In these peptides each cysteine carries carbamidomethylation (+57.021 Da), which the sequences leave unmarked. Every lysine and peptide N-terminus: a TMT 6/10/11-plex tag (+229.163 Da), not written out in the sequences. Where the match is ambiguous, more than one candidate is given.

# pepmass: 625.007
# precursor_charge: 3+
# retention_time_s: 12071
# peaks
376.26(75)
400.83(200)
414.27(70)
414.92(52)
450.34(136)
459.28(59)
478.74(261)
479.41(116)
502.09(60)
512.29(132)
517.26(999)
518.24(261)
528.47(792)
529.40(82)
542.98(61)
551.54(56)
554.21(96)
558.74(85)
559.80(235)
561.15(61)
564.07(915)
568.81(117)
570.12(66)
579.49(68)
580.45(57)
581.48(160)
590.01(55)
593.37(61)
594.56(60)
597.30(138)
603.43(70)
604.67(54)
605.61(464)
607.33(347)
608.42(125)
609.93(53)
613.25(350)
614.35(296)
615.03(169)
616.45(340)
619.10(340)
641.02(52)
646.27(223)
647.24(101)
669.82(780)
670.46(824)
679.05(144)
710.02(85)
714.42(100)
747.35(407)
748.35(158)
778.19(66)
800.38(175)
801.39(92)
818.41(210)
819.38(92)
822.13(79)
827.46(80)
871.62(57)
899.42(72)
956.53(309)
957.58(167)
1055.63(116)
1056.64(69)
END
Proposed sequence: LLEELEVATEPTGSR (99%)
Modified residues: only the fixed ones | Theoretical neutral mass: 1872.0043 Da | Cleavages seen: 7 of 14 | Protein: Immunoglobulin-binding protein 1 (Igbp1, O08836) | Organism: Rattus norvegicus | Measured neutral mass: 1871.999 Da | Order not fixed by the main ion series: L1-E4, P11-R15
Matched peaks: 400.83 y8-H2O++ | 450.34 y9-H2O++ | 459.28 y9++ | 517.26 y5 | 518.24 y5 isotope | 528.47 b7++ | 564.07 b8++ | 605.61 b9-H2O++ | 619.10 parent-H2O+++ | 646.27 y6 | 647.24 y6 isotope | 669.82 b10-H2O++ | 679.05 b10++ | 714.42 b4 | 747.35 y7 | 748.35 y7 isotope | 800.38 y8-H2O | 801.39 y8-H2O isotope | 818.41 y8 | 819.38 y8 isotope | 827.46 b5 | 899.42 y9-H2O | 956.53 b6 | 957.58 b6 isotope | 1055.63 b7 | 1056.64 b7 isotope

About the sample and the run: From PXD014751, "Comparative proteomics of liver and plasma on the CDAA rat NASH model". Species of origin: Rattus norvegicus. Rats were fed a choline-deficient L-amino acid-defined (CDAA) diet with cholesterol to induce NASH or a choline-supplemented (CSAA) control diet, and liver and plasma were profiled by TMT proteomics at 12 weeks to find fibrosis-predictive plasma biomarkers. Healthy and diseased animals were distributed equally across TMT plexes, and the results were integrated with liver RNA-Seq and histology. Sample details: strain: Han Wistar (RjHan:WI); time: 12 weeks on diet; diet: CDAA and CSAA animals mixed in one TMT plex. Protease: trypsin. The peptide ions were fragmented by CID; the mass spectrometer was Orbitrap Fusion Lumos. Fragments were measured at unit resolution, so match them within 0.5 m/z.